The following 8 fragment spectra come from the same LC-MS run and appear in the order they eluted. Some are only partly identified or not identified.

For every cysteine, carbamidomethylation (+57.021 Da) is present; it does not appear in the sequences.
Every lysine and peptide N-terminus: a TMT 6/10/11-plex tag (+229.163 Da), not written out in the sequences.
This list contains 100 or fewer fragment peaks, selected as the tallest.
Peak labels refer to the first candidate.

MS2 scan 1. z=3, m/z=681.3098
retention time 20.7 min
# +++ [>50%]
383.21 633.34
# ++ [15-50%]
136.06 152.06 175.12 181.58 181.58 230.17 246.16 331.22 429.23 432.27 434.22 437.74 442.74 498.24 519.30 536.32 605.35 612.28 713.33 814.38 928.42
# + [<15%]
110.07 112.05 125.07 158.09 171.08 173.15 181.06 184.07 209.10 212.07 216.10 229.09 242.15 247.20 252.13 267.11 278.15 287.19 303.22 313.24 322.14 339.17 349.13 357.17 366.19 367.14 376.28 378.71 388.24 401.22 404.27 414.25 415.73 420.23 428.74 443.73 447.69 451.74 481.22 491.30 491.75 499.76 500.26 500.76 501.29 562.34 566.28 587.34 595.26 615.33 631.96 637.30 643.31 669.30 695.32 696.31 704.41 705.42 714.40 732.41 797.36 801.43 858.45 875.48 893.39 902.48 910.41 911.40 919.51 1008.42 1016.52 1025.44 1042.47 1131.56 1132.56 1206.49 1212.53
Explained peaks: y1 +R (175.12), y2 +A (246.16), y3 +H (383.21), y4 +D (498.24), y5 +N (612.28), y6 +T (713.33), y6^2 (357.17), y7 +T (814.38), y8 +N (928.42), y9 +N (1042.47), b1 +T (331.22), b2 +T (432.27), b3 +S (519.30), b4 +N (633.34), b5 +V (732.41), y1-17 (158.09), y3-17 (366.19), y4-17 (481.22), y5-17 (595.26), y6-18 (695.32), y6-17 (696.31), y7-17 (797.36), y8-18 (910.41), y8-17 (911.40), y9-17 (1025.44), y11-98 (1212.53), b2-18 (414.25), b3-18 (501.29), b4-18 (615.33), b5-18 (714.40), b6-98 (801.43), b7-98 (902.48), b8-98 (1016.52), a1 (303.22), a2 (404.27), a3 (491.30), a4 (605.35), a5 (704.41), int. HA (209.10), int. TN (216.10), int. NN (229.09), int. NDH (367.14), Imm-H (110.07), tag ion (230.17)
Rank 1: TTSNVS[Phospho]TNNTTNDHAR
How sure: highly likely, 90%
Other contenders: TTSNVST[Phospho]NNTTNDHAR (less likely, 5%)
These differ only in where the modification sits.
Precursor error: +0.5 ppm
Neutral mass: 2040.908 Da

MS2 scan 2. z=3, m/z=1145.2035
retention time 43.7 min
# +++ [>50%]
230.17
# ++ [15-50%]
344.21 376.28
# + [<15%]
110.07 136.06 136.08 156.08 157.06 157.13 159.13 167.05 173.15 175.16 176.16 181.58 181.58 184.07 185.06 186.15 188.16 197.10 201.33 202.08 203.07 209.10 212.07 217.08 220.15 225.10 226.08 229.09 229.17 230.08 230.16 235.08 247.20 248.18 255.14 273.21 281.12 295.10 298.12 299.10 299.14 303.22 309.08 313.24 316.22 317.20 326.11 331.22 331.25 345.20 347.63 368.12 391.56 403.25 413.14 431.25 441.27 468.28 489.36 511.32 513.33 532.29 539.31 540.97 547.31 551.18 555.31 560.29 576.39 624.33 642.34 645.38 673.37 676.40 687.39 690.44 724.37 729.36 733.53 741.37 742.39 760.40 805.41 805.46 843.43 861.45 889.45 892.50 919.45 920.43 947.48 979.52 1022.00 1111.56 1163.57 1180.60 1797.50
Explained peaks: y1 +K (376.28), y2 +I (489.36), y3 +S (576.39), y4 +N (690.44), y5 +D (805.46), y6 +S (892.50), y7 +S (979.52), y9 +SN (1180.60), b1 +N (344.21), b2 +S (431.25), b3 +E (560.29), b4 +L (673.37), b5 +S (760.40), b6 +E (889.45), y9-17 (1163.57), b5-18 (742.39), b11-98^2 (729.36), a1 (316.22), a2 (403.25), a3 (532.29), a4 (645.38), a6 (861.45), tag ion (230.17)
Rank 1: NSELSETRQNS[Phospho]VEQNNNSNSSDNSIK
How sure: more likely than not, 75%
Other contenders: NSELSET[Phospho]RQNSVEQNNNSNSSDNSIK (less likely, 25%)
These differ only in where the modification sits.
Neutral mass: 3432.589 Da

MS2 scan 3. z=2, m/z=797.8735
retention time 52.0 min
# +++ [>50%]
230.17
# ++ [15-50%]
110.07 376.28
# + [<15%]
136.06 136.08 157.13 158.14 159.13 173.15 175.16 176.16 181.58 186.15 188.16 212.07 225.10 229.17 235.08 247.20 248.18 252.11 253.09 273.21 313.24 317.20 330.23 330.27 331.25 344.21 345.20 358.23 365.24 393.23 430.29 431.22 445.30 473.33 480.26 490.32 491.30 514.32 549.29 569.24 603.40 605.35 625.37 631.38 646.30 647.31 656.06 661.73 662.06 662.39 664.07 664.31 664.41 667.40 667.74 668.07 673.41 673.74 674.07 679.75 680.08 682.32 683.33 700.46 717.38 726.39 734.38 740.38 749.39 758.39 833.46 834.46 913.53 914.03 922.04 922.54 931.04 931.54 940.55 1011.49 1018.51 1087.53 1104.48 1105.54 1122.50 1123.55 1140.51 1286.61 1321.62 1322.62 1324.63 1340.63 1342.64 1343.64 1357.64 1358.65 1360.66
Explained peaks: y1 +K (376.28), y2 +D (491.30), y3 +N (605.35), y4 +E (734.38), y5 +V (833.46), b1 +Y (393.23), b2 +S (480.26), b3-98 (549.29), b4-98 (664.31), a1 (365.24), Imm-Y (136.08), tag ion (230.17)
Rank 1: YSS[Phospho]DVENDK
How sure: highly likely, 90%
Precursor error: -0.3 ppm
Neutral mass: 1593.732 Da

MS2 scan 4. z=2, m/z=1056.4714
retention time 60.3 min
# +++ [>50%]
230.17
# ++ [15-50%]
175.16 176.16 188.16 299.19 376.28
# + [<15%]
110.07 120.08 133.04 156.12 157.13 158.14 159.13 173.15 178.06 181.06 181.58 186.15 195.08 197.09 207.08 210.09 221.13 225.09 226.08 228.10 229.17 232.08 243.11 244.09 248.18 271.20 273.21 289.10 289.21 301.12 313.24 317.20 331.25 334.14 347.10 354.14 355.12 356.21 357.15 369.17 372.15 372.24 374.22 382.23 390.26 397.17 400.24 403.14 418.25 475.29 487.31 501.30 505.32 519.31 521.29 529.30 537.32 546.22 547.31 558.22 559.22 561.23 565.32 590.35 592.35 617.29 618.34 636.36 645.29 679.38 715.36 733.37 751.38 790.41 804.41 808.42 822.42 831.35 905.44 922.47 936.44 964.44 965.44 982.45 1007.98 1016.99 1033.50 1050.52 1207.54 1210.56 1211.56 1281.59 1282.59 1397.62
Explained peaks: y1 +K (376.28), y2 +E (505.32), y3 +S (592.35), y4 +S (679.38), y5 +E (808.42), y6 +N (922.47), y7 +Q (1050.52), y8 +C (1210.56), y9 +A (1281.59), b1 +S[Phospho] (397.17), b3 +TF (645.29), b5 +AD (831.35), y2-18 (487.31), y5-18 (790.41), y6-17 (905.44), y7-17 (1033.50), b2-98 (400.24), b3-98 (547.31), b4-98 (618.34), b5-98 (733.37), b6-98 (804.41), b7-98 (964.44), a1 (369.17), a3 (617.29), int. FAD (334.14), int. DAC (347.10), int. CQN (403.14), Imm-F (120.08), Imm-C(cam) (133.04), tag ion (230.17), b7-98 iso1 (965.44), y8 iso1 (1211.56)
Rank 1: S[Phospho]TFADACQNESSEK
How sure: highly likely, 85%
Other contenders: ST[Phospho]FADACQNESSEK (less likely, 15%)
These differ only in where the modification sits.
Precursor error: -0.1 ppm
Neutral mass: 2110.928 Da

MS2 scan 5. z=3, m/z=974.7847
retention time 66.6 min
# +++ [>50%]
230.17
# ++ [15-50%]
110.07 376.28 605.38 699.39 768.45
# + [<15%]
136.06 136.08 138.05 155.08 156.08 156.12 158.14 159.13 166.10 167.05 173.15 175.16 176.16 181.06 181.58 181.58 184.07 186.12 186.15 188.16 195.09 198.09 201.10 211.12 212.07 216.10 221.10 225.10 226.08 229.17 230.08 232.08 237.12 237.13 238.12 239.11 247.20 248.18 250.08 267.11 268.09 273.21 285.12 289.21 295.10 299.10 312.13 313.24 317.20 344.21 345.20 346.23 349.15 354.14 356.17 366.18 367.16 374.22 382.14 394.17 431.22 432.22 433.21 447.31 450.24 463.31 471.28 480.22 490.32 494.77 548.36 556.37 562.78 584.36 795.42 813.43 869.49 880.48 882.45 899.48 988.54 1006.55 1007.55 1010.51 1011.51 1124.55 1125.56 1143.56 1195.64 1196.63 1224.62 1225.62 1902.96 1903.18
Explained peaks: y1 +K (376.28), y2 +A (447.31), y3 +T (548.36), y4 +G (605.38), y5 +Y (768.45), y6 +T (869.49), y7 +H (1006.55), b1 +S (317.20), b2 +G (374.22), b3 +P (471.28), b4 +L (584.36), b5 +D (699.39), b6 +N (813.43), y7-18 (988.54), y7-18^2 (494.77), b6-18 (795.42), b7-98 (882.45), b8-98 (1010.51), b9-98 (1124.55), a1 (289.21), a2 (346.23), a4 (556.37), int. GP (155.08), int. SQ-18 (198.09), int. HT-28 (211.12), int. SQ (216.10), int. HT-18 (221.10), int. DN (230.08), int. VH (237.13), int. HT (239.11), Imm-H (110.07), Imm-Y (136.08), tag ion (230.17), y7 iso1 (1007.55), b9-98 iso1 (1125.56)
Rank 1: SGPLDNS[Phospho]QNVSQS[Phospho]NVHTYGTAK
How sure: about even, 55%
Other contenders: SGPLDNS[Phospho]QNVS[Phospho]QSNVHTYGTAK (about even, 45%)
These differ only in where the modification sits.
Neutral mass: 2921.332 Da

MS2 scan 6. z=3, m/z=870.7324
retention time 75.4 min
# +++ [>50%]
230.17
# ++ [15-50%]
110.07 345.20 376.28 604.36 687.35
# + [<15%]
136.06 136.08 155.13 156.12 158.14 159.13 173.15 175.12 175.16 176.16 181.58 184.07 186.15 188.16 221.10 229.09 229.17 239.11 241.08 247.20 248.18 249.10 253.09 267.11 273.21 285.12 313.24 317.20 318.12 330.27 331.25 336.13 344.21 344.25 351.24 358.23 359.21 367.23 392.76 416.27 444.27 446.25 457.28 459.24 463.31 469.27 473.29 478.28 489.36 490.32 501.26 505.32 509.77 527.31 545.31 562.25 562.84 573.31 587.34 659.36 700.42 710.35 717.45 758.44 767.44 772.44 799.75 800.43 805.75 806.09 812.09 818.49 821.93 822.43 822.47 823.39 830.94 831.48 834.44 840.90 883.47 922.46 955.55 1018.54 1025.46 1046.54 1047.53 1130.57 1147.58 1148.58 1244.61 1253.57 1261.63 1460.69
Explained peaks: y1 +K (376.28), y2 +N (490.32), y3 +N (604.36), y4 +L (717.45), y5 +T (818.49), y6 +H (955.55), y6^2 (478.28), b1 +D (345.20), b2 +V (444.27), b3 +E (573.31), b4 +N (687.35), b5 +L (800.43), y2-17 (473.29), y3-17 (587.34), y4-17 (700.42), y6-18^2 (469.27), b6-98 (883.47), b7-98 (1046.54), b8-98 (1147.58), b9-98 (1261.63), a1 (317.20), a2 (416.27), a3 (545.31), a4 (659.36), a5 (772.44), Imm-H (110.07), Imm-Y (136.08), tag ion (230.17), b7-98 iso1 (1047.53), b8-98 iso1 (1148.58)
Rank 1: DVENLT[Phospho]YTNS[Phospho]EHTLNNK
How sure: more likely than not, 75%
Other contenders: DVENLTYT[Phospho]NS[Phospho]EHTLNNK (less likely, 20%)
These differ only in where the modification sits.
Neutral mass: 2609.175 Da

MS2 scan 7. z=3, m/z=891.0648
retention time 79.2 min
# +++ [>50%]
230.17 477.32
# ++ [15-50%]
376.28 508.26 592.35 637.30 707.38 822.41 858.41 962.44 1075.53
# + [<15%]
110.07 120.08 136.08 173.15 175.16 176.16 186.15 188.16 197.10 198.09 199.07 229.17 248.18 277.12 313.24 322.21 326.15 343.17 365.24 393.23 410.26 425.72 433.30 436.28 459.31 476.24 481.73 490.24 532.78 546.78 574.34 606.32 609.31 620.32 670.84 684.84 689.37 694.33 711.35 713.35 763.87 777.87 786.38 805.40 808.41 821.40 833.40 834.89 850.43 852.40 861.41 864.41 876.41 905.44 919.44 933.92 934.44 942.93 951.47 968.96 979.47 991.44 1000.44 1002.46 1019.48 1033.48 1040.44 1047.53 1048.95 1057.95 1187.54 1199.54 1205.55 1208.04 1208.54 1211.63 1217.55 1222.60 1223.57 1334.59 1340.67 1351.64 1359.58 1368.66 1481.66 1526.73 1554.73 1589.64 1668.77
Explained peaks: y1 +K (376.28), y2 +T (477.32), y3 +D (592.35), y4 +D (707.38), y5 +D (822.41), b1 +Y (393.23), b2 +D (508.26), b3 +E (637.30), b4 +G (694.33), b5 +R (850.43), b5^2 (425.72), b6 +E (979.47), b6^2 (490.24), b7^2 +I (546.78), b8^2 +F (620.32), b9 +E (1368.66), b9^2 (684.84), b10^2 +G (713.35), b11 +E (1554.73), b11^2 (777.87), b12 +N (1668.77), b12^2 (834.89), y2-18 (459.31), y3-18 (574.34), y4-18 (689.37), y6-98 (905.44), y7-98 (1019.48), y9-98 (1205.55), y10-98 (1334.59), y11-98 (1481.66), y15-98^2 (968.96), y16-98^2 (1033.48), b5-17 (833.40), b6-17 (962.44), b6-17^2 (481.73), b7-17 (1075.53), b8-17 (1222.60), b9-17 (1351.64), b13-98^2 (876.41), b14-98^2 (933.92), b15-98^2 (991.44), b16-98^2 (1048.95), a1 (365.24), a3 (609.31), a6 (951.47), a9 (1340.67), a11 (1526.73), parent-98^3 (858.41), int. FE (277.12), int. EGR (343.17), Imm-F (120.08), Imm-Y (136.08), tag ion (230.17)
Rank 1: YDEGREIFEGENT[Phospho]DDDTK
How sure: almost certain, 99%
Precursor error: -0.5 ppm
Neutral mass: 2670.173 Da

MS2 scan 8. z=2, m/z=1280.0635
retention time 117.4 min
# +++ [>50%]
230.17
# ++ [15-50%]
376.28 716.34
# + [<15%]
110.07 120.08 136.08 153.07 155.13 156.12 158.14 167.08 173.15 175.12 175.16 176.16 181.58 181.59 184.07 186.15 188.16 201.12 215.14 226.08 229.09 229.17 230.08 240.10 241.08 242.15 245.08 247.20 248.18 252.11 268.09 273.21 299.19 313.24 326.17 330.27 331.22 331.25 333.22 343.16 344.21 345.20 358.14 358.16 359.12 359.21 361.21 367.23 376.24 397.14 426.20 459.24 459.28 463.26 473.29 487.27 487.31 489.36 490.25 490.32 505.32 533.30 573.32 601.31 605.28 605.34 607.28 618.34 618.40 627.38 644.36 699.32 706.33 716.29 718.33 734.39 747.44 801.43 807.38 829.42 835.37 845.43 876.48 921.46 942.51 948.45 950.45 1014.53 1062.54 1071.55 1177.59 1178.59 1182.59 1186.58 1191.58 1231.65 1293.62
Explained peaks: y1 +K (376.28), y2 +E (505.32), y3 +I (618.40), y4 +E (747.44), y5 +E (876.48), b1 +E (359.21), b2 +Q (487.27), b3 +N (601.31), b4 +D (716.34), b5 +I (829.42), b6 +L (942.51), b7 +E (1071.55), b8 +D (1186.58), y2-18 (487.31), b4-17 (699.32), a1 (331.22), a2 (459.28), a3 (573.32), a5 (801.43), int. NDI (343.16), int. QND (358.14), int. LED (358.16), Imm-Y (136.08), tag ion (230.17)
Rank 1: EQNDILEDY[Phospho]SS[Phospho]EEIEK
How sure: about even, 40%
Other contenders: EQNDILEDY[Phospho]S[Phospho]SEEIEK (about even, 40%); EQNDILEDYS[Phospho]S[Phospho]EEIEK (less likely, 20%)
These differ only in where the modification sits.
Neutral mass: 2558.112 Da

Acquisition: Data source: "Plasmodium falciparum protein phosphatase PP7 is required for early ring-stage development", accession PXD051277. The specimen is from Plasmodium falciparum 3D7. Sample details: strain: 3D7 DiCre PP7-HA:loxP; material: schizonts (saponin-lysed parasite pellet); medium: RPMI 1640 with Albumax II in human erythrocytes; extract: SMOAC phosphopeptide enrichment, basic reversed-phase fractionation; tmt channels: vehicle (DMSO) vs rapamycin-induced PP7 disruption, 5 each; fraction: fraction 4. Digestion: trypsin. The instrument in this experiment was Orbitrap Eclipse; ions were fragmented by HCD.